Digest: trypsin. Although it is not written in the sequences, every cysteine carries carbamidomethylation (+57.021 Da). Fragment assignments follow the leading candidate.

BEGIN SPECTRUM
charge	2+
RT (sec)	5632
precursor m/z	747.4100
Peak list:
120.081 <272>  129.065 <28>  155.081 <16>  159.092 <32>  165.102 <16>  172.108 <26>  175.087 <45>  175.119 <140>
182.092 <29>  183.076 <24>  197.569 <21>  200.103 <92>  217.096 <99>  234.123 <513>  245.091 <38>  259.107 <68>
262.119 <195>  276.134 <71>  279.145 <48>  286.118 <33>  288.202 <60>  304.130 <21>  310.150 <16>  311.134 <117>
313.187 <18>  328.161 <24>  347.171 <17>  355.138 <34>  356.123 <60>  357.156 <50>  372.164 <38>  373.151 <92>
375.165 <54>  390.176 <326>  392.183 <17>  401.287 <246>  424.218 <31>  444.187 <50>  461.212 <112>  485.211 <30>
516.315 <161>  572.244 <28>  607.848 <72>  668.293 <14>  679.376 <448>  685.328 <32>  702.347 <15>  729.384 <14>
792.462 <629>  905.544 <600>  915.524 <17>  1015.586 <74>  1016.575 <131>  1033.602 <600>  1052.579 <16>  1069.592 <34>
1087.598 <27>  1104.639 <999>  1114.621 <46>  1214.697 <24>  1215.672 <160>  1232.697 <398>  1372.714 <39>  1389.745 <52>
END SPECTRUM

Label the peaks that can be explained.
175.119 y(1) | 288.202 y(2) | 401.287 y(3) | 516.315 y(4) | 679.376 y(5) | 792.462 y(6) | 905.544 y(7) | 1033.602 y(8) | 1104.639 y(9) | 1232.697 y(10) | 262.119 b(2) | 390.176 b(3) | 461.212 b(4) | 1015.586 y(8)-H2O | 1016.575 y(8)-NH3 | 1214.697 y(10)-H2O | 1215.672 y(10)-NH3 | 607.848 y(10)-H2O++ | 245.091 b(2)-NH3 | 372.164 b(3)-H2O | 373.151 b(3)-NH3 | 444.187 b(4)-NH3 | 572.244 b(5)-NH3 | 685.328 b(6)-NH3 | 234.123 a(2) | 172.108 int. QA-CO | 200.103 int. QA | 276.134 int. FQ | 313.187 int. AQL | 328.161 int. QAQ | 347.171 int. FQA | 392.183 int. LYD | 120.081 imm. F

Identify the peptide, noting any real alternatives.
* NFQAQLLYDLLR - 0.99

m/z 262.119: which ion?
The ion b(2) gives the peak at m/z 262.119; it corresponds to the first 2 residues (NF), charge 1+.

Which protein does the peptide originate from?
NADP-dependent oxidoreductase domain-containing protein (SMACR_04649, A0A8S8ZGR5), residues 278 to 289.

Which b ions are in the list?
b2, b3 and b4.

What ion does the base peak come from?
mz=1104.639; ion=y(9); description=the last 9 residues (AQLLYDLLR), charge 1+